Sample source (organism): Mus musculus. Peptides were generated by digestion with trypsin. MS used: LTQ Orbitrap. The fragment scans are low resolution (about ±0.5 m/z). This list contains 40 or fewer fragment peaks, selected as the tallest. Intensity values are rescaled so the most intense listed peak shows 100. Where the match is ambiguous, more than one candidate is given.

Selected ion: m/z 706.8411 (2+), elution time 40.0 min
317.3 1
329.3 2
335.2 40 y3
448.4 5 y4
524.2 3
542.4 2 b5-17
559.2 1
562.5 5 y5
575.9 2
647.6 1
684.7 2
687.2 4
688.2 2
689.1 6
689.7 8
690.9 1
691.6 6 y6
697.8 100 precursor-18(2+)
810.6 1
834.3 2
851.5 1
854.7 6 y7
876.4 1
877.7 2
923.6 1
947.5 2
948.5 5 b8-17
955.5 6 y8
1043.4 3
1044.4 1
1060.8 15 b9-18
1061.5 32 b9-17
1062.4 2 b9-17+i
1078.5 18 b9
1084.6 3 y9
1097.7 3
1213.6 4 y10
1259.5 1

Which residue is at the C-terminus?
It is arginine (R).

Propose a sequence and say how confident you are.
* QAEETYENIPGR(+6) (prob. 0.99)

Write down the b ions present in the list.
b9.

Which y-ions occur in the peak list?
y3, y4, y5, y6, y7, y8, y9 and y10.

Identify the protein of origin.
Importin-5 (Ipo5, Q8BKC5), residues 28 to 39.